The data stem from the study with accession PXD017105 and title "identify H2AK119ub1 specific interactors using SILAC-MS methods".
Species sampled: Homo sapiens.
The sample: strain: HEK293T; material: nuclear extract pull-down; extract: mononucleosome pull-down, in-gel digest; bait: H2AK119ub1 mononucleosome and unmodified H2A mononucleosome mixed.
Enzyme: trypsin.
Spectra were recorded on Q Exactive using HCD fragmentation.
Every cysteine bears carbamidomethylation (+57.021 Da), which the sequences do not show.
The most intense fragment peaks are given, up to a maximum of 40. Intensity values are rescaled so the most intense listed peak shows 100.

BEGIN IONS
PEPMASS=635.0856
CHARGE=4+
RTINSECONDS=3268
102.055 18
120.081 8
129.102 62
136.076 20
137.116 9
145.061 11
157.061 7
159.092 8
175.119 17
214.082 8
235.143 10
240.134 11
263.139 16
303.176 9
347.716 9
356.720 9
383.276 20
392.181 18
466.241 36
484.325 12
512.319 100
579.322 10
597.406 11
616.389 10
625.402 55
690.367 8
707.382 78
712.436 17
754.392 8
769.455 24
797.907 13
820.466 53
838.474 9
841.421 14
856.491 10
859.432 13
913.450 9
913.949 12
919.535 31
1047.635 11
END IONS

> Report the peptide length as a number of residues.
23 residues long.

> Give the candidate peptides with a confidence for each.
RILELSGSSSEDSEKVIAGLYQR - 0.99

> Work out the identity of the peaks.
102.055  imm(E)
136.076  imm(Y)
145.061  internal-SG
175.119  y(1)
303.176  y(2)
347.716  b(6)-H2O++
356.720  b(6)++
383.276  b(3)
466.241  y(3)
484.325  a(4)
512.319  b(4)
579.322  y(4)
597.406  a(5)
625.402  b(5)
707.382  y(6)
712.436  b(6)
754.392  y(13)++
769.455  b(7)
797.907  y(14)++
820.466  y(7)
838.474  b(8)-H2O
841.421  y(15)++
856.491  b(8)
859.432  b(16)++
913.450  y(17)++
913.949  y(17)++ isotope
919.535  y(8)
1047.635  y(9)

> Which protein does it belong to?
DNA-dependent protein kinase catalytic subunit (PRKDC, P78527), residues 3358 to 3380.